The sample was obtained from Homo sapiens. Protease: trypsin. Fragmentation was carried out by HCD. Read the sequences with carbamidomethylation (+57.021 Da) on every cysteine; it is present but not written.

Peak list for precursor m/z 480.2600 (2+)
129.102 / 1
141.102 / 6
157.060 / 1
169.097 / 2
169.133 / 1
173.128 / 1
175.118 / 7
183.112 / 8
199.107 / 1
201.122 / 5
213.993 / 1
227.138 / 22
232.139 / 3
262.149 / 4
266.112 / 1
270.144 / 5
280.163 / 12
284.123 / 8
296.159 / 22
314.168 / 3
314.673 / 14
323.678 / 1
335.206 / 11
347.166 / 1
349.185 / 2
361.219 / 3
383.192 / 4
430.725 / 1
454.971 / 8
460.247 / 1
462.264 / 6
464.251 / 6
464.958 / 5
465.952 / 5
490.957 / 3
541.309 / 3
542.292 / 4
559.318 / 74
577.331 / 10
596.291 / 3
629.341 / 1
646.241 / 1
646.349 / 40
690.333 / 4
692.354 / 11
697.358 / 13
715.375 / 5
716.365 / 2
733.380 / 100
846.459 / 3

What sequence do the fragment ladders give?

The precursor m/z of 480.2600 at charge 2+ translates to a neutral mass of 958.505 Da.

y ladder, read from the C-terminal end, beginning with water plus a proton (19.018):
y1 175.118: +156.100 = R
y2 262.149: +87.031 = S
y3 361.219: +99.070 = V
y4 462.264: +101.045 = T
y5 559.318: +97.054 = P
y6 646.349: +87.031 = S
y7 733.380: +87.031 = S
y8 846.459: +113.079 = L/I
Gap from the last y ion to MH+: 113.05 = A with the terminal +42.01

b series | from N-terminus | start H+ (1.007):
b? 227.138: +226.131 = residues left unassigned
b? 314.168: +87.030 = S

The matched peptide reads [+42.0106]-AISSPTVSR and has a calculated mass of 958.508 Da. The mass differences alone cannot distinguish L from I.

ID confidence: 0.99
Assigned peaks: 175.118 is y1; 262.149 is y2; 361.219 is y3; 462.264 is y4; 559.318 is y5; 280.163 is y5²⁺; 646.349 is y6; 323.678 is y6²⁺; 733.380 is y7; 846.459 is y8; 227.138 is b2; 314.168 is b3; 541.309 is y5-H2O; 542.292 is y5-NH3; 314.673 is y6-H2O²⁺; 715.375 is y7-H2O; 296.159 is b3-H2O; 383.192 is b4-H2O; 173.128 is internal IS-CO; 183.112 is internal IS-H2O; 199.107 is internal PT; 201.122 is internal IS